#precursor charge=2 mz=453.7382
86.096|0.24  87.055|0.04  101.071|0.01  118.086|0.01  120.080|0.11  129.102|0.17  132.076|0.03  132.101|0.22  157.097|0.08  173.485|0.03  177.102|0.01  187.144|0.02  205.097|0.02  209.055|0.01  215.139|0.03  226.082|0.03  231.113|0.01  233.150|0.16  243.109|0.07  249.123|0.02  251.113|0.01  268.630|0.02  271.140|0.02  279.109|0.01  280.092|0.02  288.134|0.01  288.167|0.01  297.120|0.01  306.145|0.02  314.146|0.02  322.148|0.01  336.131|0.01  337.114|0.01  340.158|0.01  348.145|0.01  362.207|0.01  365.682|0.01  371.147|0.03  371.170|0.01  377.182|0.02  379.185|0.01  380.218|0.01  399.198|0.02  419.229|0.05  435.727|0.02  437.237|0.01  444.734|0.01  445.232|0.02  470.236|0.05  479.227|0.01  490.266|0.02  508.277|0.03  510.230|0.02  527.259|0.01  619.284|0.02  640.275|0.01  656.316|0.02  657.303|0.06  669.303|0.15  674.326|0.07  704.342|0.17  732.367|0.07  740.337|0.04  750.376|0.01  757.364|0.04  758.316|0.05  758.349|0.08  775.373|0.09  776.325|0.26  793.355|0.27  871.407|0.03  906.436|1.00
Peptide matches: {"GVNQAGFTL": 0.99}
Modifications: none; Intensity explained: 46%; Bond coverage: 7 of 8; Residues whose order the peaks leave open: G1-V2
Assigned peaks:
m/z 86.096: Imm-L/I
m/z 132.101: y1
m/z 129.102: a2
m/z 233.150: y2
m/z 120.080: Imm-F
m/z 775.373: b8
m/z 758.349: b8-NH3
m/z 157.097: b2
m/z 674.326: b7
m/z 732.367: y7-H2O
m/z 243.109: NQ internal
m/z 657.303: b7-NH3
m/z 419.229: y4-H2O
m/z 470.236: b5
m/z 757.364: b8-H2O
m/z 87.055: Imm-N
m/z 508.277: y5
m/z 215.139: y2-H2O
m/z 249.123: FT internal
m/z 306.145: GFT internal
m/z 399.198: b4
m/z 271.140: b3
m/z 490.266: y5-H2O
m/z 314.146: NQA internal
m/z 656.316: b7-H2O
m/z 205.097: GF internal
m/z 377.182: AGFT internal
m/z 510.230: b6-NH3
m/z 380.218: y3
m/z 437.237: y4
m/z 288.134: GFT-H2O internal
m/z 177.102: GF-CO internal
m/z 750.376: y7
m/z 444.734: parent-H2O²⁺
m/z 362.207: y3-H2O
m/z 231.113: FT-H2O internal
m/z 101.071: Imm-Q
m/z 371.170: NQAG internal
m/z 527.259: b6

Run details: Species of origin: Homo sapiens. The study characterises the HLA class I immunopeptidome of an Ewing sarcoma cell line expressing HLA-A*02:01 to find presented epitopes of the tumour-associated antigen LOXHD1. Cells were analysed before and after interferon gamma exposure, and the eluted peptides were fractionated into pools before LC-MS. Experimental condition: run type: fraction series; strain: SK-N-MC expressing HLA-A*02:01; material: cells; health: Ewing sarcoma; treatment: untreated; extract: HLA class I peptides (bb7.2 immunoprecipitation); fraction: 1. The analysis was done without digesting the sample with a protease. Mass spectrometer used: Orbitrap Fusion.